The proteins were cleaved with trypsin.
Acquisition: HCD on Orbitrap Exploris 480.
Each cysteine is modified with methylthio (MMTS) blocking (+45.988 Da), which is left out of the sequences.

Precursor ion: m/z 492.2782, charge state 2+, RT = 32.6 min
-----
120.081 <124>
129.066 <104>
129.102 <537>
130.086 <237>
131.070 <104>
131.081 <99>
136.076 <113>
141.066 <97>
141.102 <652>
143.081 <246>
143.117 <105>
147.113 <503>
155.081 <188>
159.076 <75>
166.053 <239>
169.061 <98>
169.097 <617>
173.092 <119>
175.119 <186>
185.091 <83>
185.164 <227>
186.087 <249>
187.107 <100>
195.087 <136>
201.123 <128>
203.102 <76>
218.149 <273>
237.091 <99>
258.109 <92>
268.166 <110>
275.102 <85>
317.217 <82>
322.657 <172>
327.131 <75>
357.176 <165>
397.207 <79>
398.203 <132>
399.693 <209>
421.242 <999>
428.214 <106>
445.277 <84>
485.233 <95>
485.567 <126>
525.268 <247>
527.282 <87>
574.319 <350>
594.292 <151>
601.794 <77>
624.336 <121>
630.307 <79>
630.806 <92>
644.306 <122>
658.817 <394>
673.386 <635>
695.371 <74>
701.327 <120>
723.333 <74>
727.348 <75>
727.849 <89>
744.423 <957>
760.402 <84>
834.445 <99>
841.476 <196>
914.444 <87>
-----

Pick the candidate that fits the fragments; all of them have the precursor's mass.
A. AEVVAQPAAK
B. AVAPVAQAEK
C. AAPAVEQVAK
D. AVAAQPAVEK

AAPAVEQVAK, labeled C.

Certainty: 0.99
Ion assignments:
| m/z | ion |
|---|---|
| 129.102 | y1-H2O |
| 130.086 | y1-NH3 |
| 143.081 | b2 |
| 147.113 | y1 |
| 201.123 | y2-NH3 |
| 218.149 | y2 |
| 268.166 | PAV internal |
| 317.217 | y3 |
| 357.176 | VEQ internal |
| 397.207 | PAVE internal |
| 421.242 | y8^2+ |
| 428.214 | AVEQ internal |
| 445.277 | y4 |
| 525.268 | PAVEQ internal |
| 574.319 | y5 |
| 624.336 | PAVEQV internal |
| 673.386 | y6 |
| 744.423 | y7 |
| 841.476 | y8 |